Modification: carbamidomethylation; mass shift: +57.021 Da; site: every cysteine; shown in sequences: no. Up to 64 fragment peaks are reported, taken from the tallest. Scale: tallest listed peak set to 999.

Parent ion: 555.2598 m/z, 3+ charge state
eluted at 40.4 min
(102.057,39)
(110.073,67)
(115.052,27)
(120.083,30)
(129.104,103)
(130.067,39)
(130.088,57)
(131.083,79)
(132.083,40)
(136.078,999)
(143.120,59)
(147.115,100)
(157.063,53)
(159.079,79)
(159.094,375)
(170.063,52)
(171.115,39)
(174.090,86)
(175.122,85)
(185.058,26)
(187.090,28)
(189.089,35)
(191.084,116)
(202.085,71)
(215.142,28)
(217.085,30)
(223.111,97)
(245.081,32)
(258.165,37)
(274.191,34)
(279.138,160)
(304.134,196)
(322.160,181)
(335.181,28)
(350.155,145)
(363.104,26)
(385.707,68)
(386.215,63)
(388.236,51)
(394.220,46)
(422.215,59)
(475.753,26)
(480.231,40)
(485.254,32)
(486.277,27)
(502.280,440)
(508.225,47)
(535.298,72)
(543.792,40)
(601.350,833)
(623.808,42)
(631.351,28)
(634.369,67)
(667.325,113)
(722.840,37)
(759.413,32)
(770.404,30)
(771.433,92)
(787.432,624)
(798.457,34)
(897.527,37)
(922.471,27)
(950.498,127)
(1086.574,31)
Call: NSESCDSIHVLSGMK
Confidence: 0.99
Modified residues: only the fixed ones; Chemical formula: C66H110N20O26S2; Monoisotopic mass: 1662.7342 Da; Precursor error: +14.1 ppm; Intensity explained: 18%; Backbone bonds with an ion: 11 of 14; Protein's organism: Brochothrix thermosphacta; Order taken from the database: N1-S2, S7-I8, G13-M14
Peak identities:
* 667.325 = y12++
* 129.104 = y1-H2O
* 147.115 = y1
* 771.433 = y7
* 174.090 = a2
* 535.298 = y5
* 202.085 = b2
* 110.073 = imm H
* 634.369 = y6
* 386.215 = y7++
* 422.215 = y4
* 130.088 = y1-NH3
* 623.808 = y11++
* 543.792 = y10++
* 102.057 = imm E
* 722.840 = y13-H2O++
* 1086.574 = y10
* 335.181 = y3
* 486.277 = y9++
* 185.058 = b2-NH3

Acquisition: Recorded for this sample: material: bacterial cells; medium: meat simulation medium; time: exponential growth phase. Enzyme: trypsin. Spectra from Q Exactive HF-X, fragmentation method HCD.